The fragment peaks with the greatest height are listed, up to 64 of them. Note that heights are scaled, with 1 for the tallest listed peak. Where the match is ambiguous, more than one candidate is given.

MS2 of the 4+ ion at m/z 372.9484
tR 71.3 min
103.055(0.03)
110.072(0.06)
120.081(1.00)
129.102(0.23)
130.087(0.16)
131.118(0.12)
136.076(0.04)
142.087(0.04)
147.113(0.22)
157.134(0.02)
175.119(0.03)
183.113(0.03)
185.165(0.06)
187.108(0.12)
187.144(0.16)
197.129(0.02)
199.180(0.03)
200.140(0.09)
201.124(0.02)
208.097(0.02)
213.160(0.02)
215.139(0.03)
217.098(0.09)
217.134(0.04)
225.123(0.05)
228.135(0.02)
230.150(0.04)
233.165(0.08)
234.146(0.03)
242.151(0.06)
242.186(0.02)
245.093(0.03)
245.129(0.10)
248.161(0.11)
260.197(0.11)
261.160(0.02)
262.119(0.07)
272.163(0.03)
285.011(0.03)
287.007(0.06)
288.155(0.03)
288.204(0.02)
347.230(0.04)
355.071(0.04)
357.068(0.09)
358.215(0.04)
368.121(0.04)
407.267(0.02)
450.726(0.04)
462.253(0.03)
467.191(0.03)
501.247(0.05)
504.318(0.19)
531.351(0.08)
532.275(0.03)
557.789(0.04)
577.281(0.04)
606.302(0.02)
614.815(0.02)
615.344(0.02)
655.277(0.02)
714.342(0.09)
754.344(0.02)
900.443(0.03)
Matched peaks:
- y1+, 147.113
- y2+, 248.161
- y3+, 347.230
- y4+, 462.253
- y5+, 577.281
- y6+, 714.342
- y7+, 900.443
- y7++, 450.726
- y8++, 501.247
- y9++, 557.789
- y10++, 614.815
- b2+, 261.160
- y1-H2O+, 129.102
- y1-NH3+, 130.087
- y2-H2O+, 230.150
- y10-NH3++, 606.302
- a2+, 233.165
- int VT-H2O, 183.113
- int LT-CO, 187.144
- int LT-H2O, 197.129
- int NL-CO, 200.140
- int VT, 201.124
- int LT, 215.139
- int NL, 228.135
- int FN, 262.119
- int TK[Carboxymethyl], 288.155
- int HDD, 368.121
- int HDDV, 467.191
- immonium H, 110.072
- immonium F, 120.081
Likeliest peptide: LFNLTK[Carboxymethyl]HDDVTK (more likely than not, 75%) / other (less likely, 25%)

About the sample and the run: Organisms in this study: Caenorhabditis elegans and Homo sapiens. Digestion was done with trypsin. MS/MS on Q Exactive HF, fragmentation by HCD.